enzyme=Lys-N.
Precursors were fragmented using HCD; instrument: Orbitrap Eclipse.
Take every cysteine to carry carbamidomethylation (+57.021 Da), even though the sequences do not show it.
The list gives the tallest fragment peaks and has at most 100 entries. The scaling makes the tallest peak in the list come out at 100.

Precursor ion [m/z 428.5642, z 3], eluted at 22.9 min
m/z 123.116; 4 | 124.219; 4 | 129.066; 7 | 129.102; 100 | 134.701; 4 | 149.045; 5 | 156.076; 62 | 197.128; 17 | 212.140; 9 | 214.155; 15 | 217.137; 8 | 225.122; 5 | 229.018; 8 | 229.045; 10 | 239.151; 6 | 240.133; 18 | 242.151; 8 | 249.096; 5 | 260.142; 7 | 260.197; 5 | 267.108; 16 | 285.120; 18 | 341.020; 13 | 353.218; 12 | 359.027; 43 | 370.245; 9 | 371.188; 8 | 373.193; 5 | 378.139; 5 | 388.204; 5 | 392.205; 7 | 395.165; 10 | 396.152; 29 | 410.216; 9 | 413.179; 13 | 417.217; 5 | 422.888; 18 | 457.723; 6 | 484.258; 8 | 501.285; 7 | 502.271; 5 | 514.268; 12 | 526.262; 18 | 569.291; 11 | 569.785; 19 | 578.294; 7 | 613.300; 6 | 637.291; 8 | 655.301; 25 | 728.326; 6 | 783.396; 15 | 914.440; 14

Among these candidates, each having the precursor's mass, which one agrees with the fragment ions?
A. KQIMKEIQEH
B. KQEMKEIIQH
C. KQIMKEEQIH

A. Matched fragment ions of the b and y series: 13 for A, 3 for B and 11 for C.

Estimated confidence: 99%
Peak identities: 156.076: y1, 285.120: y2, 413.179: y3, 526.262: y4, 655.301: y5, 783.396: y6, 392.205: y6^2, 914.440: y7, 457.723: y7^2, 514.268: y8^2, 578.294: y9^2, 370.245: b3, 501.285: b4, 267.108: y2-H2O, 395.165: y3-H2O, 396.152: y3-NH3, 637.291: y5-H2O, 569.291: y9-H2O^2, 569.785: y9-NH3^2, 239.151: b2-H2O, 240.133: b2-NH3, 353.218: b3-NH3, 484.258: b4-NH3, 422.888: parent-NH3^3, 214.155: int(QI-CO), 242.151: int(QI), 260.142: int(MK), 373.193: int(QIM), 502.271: int(IMKE)